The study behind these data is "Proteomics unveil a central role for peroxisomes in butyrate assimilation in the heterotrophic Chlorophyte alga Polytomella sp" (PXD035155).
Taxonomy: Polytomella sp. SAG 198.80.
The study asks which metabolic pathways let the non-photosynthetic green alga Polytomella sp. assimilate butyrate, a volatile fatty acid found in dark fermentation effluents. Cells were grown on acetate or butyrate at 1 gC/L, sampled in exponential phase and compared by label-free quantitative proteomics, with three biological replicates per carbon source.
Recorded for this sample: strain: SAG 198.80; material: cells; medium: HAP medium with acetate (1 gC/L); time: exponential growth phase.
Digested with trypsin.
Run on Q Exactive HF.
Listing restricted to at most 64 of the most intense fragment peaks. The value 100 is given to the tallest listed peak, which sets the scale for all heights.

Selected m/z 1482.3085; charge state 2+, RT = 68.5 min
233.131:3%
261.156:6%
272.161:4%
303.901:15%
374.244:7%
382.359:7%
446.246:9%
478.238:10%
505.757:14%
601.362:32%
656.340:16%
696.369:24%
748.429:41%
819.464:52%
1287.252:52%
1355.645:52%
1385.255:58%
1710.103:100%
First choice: FASTAVTLGYILFWYALNIAFNLLNK - 0.60
Measured neutral mass: 2962.602 Da
Ions assigned:
233.131:3% [unassigned]
261.156:6% [y2]
272.161:4% [int. TAV]
303.901:15% [unassigned]
374.244:7% [y3]
382.359:7% [unassigned]
446.246:9% [unassigned]
478.238:10% [b5]
505.757:14% [unassigned]
601.362:32% [y5]
656.340:16% [unassigned]
696.369:24% [unassigned]
748.429:41% [y6]
819.464:52% [y7]
1287.252:52% [unassigned]
1355.645:52% [unassigned]
1385.255:58% [unassigned]
1710.103:100% [unassigned]